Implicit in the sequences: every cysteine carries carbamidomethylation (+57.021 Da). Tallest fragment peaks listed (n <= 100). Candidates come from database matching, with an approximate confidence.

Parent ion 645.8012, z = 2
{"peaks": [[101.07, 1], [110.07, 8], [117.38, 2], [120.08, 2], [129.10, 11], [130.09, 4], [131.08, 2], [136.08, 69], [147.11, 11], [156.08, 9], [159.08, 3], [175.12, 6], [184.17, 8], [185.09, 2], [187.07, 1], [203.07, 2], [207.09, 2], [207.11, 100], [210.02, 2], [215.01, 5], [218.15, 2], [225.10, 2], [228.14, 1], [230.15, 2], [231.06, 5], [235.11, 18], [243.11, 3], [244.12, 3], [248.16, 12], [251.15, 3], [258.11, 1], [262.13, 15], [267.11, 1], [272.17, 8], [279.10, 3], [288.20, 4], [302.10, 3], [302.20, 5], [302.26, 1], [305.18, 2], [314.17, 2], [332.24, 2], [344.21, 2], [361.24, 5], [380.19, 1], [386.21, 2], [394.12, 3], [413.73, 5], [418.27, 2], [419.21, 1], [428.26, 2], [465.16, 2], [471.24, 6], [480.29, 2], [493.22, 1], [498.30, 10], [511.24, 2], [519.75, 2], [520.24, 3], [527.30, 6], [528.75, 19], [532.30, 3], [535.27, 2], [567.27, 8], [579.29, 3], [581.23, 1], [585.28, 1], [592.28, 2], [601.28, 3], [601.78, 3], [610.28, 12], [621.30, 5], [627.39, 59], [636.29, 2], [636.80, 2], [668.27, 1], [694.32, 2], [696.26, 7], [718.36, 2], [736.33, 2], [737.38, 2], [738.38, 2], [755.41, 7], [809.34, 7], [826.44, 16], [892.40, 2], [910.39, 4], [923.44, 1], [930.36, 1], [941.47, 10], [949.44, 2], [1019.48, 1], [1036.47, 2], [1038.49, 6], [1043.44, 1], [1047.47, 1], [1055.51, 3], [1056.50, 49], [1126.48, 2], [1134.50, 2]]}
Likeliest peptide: AYN(+0.98)DAQEHLTK
Estimated probability: 99%
Other possibilities: -
Modified residues: deamidation on N3; Elemental formula: C55H83N15O21; Calculated mass: 1289.5888 Da; Error: -0.7 ppm; Source protein: Extrinsic protein in photosystem II (Esi_0099_0089, D8LUC2); Protein positions: 198-208; Protein's organism: Ectocarpus siliculosus; Order not shown by the fragments: Q6-E7
Identified fragments: y1+ (147.11), y2+ (248.16), y3+ (361.24), y4+ (498.30), y6+ (755.41), y7+ (826.44), y7++ (413.73), y8+ (941.47), y8++ (471.24), y9+ (1056.50), y9++ (528.75), y10++ (610.28), b2+ (235.11), b4+ (465.16), b8+ (930.36), b9+ (1043.44), y1-H2O+ (129.10), y1-NH3+ (130.09), y2-H2O+ (230.15), y4-H2O+ (480.29), y6-NH3+ (738.38), y9-H2O+ (1038.49), y9-H2O++ (519.75), y9-NH3++ (520.24), y10-H2O++ (601.28), y10-NH3++ (601.78), b10-H2O+ (1126.48), a2+ (207.11), precursor-H2O++ (636.80), int. DA-CO (159.08), int. DA (187.07), int. N(+0.98)D-CO (203.07), int. N(+0.98)D (231.06), int. HL (251.15), int. QE (258.11), int. EH (267.11), int. YN(+0.98) (279.10), int. N(+0.98)DA (302.10), int. EHL (380.19), int. YN(+0.98)D (394.12), Imm-Q (101.07), Imm-H (110.07), Imm-Y (136.08)

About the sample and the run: This sample is of Ectocarpus siliculosus origin. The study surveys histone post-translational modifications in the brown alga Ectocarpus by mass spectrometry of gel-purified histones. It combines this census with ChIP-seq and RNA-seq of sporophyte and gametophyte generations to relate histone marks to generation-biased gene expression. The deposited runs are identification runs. The sample: strain: Ec32; material: histones from isolated nuclei; extract: acid-extracted histones, SDS-PAGE gel band, protease digest. Proteolytic enzyme: trypsin. Spectra were acquired by HCD fragmentation; the instrument was Q Exactive HF-X.